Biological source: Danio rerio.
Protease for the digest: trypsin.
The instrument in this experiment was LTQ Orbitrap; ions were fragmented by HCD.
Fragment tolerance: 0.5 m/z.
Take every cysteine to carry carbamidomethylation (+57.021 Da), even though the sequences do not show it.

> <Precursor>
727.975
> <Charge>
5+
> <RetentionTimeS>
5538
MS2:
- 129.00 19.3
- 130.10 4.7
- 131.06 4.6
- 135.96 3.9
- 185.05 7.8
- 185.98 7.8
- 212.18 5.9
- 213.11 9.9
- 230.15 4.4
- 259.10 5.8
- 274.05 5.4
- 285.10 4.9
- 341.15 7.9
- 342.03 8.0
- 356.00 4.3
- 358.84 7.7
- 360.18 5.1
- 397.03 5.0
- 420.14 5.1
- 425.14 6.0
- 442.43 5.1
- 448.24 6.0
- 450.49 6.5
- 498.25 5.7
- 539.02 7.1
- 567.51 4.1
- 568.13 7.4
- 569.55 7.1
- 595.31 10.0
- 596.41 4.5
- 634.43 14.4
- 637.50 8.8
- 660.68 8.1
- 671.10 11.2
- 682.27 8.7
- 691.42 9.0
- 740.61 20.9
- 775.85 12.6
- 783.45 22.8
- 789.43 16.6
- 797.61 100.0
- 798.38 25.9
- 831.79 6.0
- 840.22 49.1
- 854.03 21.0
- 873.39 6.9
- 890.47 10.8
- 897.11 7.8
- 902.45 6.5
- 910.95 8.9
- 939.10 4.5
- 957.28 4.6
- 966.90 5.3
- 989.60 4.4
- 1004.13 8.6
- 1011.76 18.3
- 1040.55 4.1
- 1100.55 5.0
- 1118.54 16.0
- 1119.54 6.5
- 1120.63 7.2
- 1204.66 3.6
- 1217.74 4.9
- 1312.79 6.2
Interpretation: LCVDLRRPQELVNLLSDPDQGVEVTGHFETAK [99%]
Monoisotopic mass: 3634.8413 Da
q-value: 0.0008
Protein match: Inter-alpha-trypsin inhibitor heavy chain H4 (ITIH4, Q3T052)
Protein positions: 732-763
Precursor neutral mass: 3634.839 Da
What each peak is: 448.24 [y4]; 595.31 [y5]; 789.43 [y7]; 890.47 [y8]; 989.60 [y9]; 1118.54 [y10]; 1217.74 [y11]; 274.05 [b2]; 634.43 [b10(2+)]; 740.61 [b12(2+)]; 797.61 [b13(2+)]; 854.03 [b14(2+)]; 910.95 [b15(2+)]; 1011.76 [b17(2+)]; 840.22 [b22(3+)]; 129.00 [y1-18]; 873.39 [y8-17]; 1100.55 [y10-18]; 1120.63 [b9-18]; 596.41 [y5 13C]; 1119.54 [y10 13C]